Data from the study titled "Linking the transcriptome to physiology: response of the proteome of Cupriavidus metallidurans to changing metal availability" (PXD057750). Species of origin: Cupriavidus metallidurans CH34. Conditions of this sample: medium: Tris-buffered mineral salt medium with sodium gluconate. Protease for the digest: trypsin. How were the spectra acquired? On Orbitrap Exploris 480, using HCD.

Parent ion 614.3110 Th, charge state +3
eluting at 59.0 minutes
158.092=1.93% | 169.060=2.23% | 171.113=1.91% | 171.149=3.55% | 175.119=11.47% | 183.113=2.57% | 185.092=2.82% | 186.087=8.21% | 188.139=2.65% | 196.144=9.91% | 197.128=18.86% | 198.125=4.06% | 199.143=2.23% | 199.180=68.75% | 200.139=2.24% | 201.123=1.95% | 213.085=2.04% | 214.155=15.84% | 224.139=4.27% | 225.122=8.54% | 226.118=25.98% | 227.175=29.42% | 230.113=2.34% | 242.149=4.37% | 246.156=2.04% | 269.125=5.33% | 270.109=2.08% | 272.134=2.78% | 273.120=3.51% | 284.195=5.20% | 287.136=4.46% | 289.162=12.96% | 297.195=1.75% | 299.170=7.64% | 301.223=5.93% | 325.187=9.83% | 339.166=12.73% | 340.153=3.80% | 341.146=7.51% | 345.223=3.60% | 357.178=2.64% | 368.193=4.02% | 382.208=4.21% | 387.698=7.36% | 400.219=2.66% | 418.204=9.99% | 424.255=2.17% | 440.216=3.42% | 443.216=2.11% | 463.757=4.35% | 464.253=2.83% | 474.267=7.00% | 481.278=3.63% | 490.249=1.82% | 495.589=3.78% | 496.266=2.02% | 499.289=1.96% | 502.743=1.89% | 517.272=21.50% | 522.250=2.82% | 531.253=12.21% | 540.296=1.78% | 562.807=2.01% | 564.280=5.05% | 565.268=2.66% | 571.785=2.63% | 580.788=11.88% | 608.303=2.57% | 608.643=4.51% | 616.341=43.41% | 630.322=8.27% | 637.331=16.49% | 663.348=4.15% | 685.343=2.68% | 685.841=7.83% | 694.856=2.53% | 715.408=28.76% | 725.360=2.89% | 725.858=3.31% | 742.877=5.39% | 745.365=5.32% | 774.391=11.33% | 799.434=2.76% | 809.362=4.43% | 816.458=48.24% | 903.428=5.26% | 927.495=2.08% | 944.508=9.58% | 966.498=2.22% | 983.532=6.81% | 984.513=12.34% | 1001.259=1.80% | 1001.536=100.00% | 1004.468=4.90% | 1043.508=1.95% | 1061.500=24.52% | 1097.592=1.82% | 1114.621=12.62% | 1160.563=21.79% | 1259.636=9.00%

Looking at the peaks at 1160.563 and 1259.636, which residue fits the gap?
Peak-to-peak difference 99.073; matches valine (V), residue mass 99.068.

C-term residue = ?
Arginine (R).

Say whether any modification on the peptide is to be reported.
Modifications to report: none.

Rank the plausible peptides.
QLDPQVVGTEHYEVAR
Certainty: very high, 99%

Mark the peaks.
1061.500 = y9; 1160.563 = y10; 637.331 = y5; 214.155 = a2; 339.166 = b3-H2O; 531.253 = y9++; 580.788 = y10++; 175.119 = y1; 774.391 = y6; 325.187 = internal PQV; 1259.636 = y11; 225.122 = b2-NH3; 630.322 = y11++; 685.841 = y12-NH3++; 341.146 = internal DPQ; 387.698 = y6++; 474.267 = y4; 742.877 = y13++; 903.428 = y7; 564.280 = b5-H2O; 608.643 = parent-H2O+++ iso1; 242.149 = b2; 224.139 = b2-H2O; 663.348 = b6-H2O; 340.153 = b3-NH3; 495.589 = y13+++; 481.278 = internal PQVVG; 345.223 = y3; 440.216 = internal DPQV; 522.250 = y9-H2O++; 685.343 = y12-H2O++; 357.178 = b3; 571.785 = y10-H2O++; 608.303 = parent-H2O+++; 424.255 = internal PQVV; 443.216 = y7-H2O++; 246.156 = y2; 158.092 = y1-NH3; 502.743 = y8++
Further peaks fit a co-eluting peptide: ILGQTVVVENR, 2+, precursor 614.36. Ions: 227.175 = b2; 284.195 = b3; 289.162 = y2; 418.204 = y3; 517.272 = y4; 616.341 = y5; 715.408 = y6; 816.458 = y7; 944.508 = y8; 1001.536 = y9; 1114.621 = y10